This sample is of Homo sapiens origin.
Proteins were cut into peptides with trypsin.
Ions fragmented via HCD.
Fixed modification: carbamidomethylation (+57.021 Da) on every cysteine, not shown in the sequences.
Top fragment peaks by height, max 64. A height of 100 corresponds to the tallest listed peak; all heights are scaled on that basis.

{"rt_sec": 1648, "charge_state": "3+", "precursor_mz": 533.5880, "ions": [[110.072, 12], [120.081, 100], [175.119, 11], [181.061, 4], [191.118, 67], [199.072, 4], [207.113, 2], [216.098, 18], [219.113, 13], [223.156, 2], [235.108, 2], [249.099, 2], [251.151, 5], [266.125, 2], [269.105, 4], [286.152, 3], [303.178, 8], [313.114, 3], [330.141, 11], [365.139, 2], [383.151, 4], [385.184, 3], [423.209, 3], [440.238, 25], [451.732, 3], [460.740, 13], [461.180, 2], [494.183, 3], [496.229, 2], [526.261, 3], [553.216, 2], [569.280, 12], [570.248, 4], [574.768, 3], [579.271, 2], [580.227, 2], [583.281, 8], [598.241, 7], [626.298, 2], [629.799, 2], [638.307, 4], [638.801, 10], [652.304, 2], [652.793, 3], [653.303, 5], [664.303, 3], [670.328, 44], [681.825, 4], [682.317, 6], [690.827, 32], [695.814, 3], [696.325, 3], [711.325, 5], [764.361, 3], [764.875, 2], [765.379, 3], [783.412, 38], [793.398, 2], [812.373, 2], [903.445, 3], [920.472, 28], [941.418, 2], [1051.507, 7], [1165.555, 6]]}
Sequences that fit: {"AFSQNMHLTEHQR": "99%"}
Modified residues: none
Formula: C67H103N23O21S
Monoisotopic mass: 1597.7420 Da
Share of listed intensity explained: 88%
Source protein: Endothelial zinc finger protein induced by tumor necrosis factor alpha (ZNF71, Q9NQZ8)
Protein positions: 278-290
Residues whose order the peaks leave open: S3-Q4
Fragment assignments: F immonium (120.081); a2 (191.118); y5 (670.328); y6 (783.412); y11(2+) (690.827); y7 (920.472); y3 (440.238); int. SQ (216.098); y7(2+) (460.740); b2 (219.113); H immonium (110.072); y4 (569.280); y1 (175.119); int. SQN (330.141); y10-NH3(2+) (638.801); y2 (303.178); y9(2+) (583.281); y8 (1051.507); y9 (1165.555); y11-NH3(2+) (682.317); int. HL (251.151); y5-NH3 (653.303); y10-H2O(2+) (638.307); int. MH (269.105); y11-H2O(2+) (681.825); int. NMH (383.151); y7-NH3 (903.445); y12(2+) (764.361); y8(2+) (526.261); y7-H2O(2+) (451.732); y9-NH3(2+) (574.768); y2-NH3 (286.152); y3-NH3 (423.209); int. FS-CO (207.113); int. HL-CO (223.156); int. FS (235.108); int. HQ (266.125); int. SQNM (461.180)